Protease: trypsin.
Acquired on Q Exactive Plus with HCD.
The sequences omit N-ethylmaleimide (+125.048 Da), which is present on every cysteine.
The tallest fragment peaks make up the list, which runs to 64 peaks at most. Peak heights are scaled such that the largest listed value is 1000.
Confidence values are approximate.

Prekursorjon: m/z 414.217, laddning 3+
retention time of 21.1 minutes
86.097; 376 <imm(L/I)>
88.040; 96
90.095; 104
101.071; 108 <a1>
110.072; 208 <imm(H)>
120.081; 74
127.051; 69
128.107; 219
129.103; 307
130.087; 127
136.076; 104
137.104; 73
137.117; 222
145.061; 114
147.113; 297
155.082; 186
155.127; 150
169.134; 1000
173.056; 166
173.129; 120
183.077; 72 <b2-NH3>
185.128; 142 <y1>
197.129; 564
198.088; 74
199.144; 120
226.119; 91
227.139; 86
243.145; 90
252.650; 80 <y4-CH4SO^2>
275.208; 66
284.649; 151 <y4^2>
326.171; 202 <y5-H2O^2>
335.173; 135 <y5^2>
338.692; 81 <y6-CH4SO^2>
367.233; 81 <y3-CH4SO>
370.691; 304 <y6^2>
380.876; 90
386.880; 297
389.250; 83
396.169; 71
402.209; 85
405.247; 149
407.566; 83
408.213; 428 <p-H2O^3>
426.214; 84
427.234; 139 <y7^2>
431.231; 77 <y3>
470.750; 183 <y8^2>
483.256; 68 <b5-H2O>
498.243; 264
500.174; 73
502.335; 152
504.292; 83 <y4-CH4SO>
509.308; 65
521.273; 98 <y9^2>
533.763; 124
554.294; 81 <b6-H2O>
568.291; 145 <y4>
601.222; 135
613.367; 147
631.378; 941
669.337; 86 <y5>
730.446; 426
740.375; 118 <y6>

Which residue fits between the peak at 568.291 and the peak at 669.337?
The gap amounts to 101.046; the matching residue is threonine (T) at residue mass 101.048.

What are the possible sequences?
QATSIATHM(ox)VR(+10)
Probability: 0.99

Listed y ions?
y1, y3, y4, y5, y6, y7, y8 and y9.